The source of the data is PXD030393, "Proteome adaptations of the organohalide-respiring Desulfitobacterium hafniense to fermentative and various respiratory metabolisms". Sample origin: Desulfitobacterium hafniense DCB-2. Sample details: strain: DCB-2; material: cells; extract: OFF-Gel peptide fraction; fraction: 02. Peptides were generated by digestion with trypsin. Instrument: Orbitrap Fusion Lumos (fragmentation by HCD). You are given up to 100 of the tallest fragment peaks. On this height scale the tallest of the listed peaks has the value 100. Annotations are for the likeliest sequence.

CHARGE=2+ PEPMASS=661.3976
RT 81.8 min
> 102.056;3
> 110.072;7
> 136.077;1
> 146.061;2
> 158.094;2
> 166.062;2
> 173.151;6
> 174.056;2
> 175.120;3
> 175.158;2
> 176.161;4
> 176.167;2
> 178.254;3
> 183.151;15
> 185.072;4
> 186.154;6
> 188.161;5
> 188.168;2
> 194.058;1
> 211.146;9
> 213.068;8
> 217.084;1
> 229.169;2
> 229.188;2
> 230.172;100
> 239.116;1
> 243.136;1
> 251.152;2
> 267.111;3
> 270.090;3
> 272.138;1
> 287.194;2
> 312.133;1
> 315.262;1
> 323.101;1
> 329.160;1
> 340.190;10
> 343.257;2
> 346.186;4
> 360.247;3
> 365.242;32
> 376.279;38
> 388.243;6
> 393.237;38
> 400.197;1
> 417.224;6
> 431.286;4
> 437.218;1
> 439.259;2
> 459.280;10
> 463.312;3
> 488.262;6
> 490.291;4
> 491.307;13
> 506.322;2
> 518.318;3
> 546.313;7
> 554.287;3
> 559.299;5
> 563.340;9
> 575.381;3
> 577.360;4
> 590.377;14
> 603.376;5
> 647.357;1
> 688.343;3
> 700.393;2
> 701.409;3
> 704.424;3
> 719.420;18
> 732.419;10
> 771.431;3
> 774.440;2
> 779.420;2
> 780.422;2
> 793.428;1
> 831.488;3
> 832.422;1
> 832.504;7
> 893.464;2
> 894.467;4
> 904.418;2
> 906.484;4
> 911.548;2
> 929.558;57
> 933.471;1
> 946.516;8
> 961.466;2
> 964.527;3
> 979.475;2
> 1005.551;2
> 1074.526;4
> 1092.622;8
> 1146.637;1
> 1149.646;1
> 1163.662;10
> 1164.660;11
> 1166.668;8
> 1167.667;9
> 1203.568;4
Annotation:
230.172,tag ion
929.558,y(6)
393.237,b(1)
376.279,y(1)
365.242,a(1)
719.420,y(4)
590.377,y(3)
491.307,y(2)
732.419,b(4)
340.190,int. PIE
946.516,b(6)
832.504,y(5)
603.376,b(3)
490.291,b(2)
554.287,int. PIEVD
701.409,y(4)-H2O
831.488,b(5)
575.381,a(3)
704.424,a(4)
102.056,immonium E
911.548,y(6)-H2O
439.259,int. PIEV
136.077,immonium Y
Assignment: (tmt)-YPIEVDK(tmt) (secure)
Molecular formula: C56[13C]8H102N10[15N]2O17
Bonds covered: 6 of 6
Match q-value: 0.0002
Taxon: Desulfitobacterium hafniense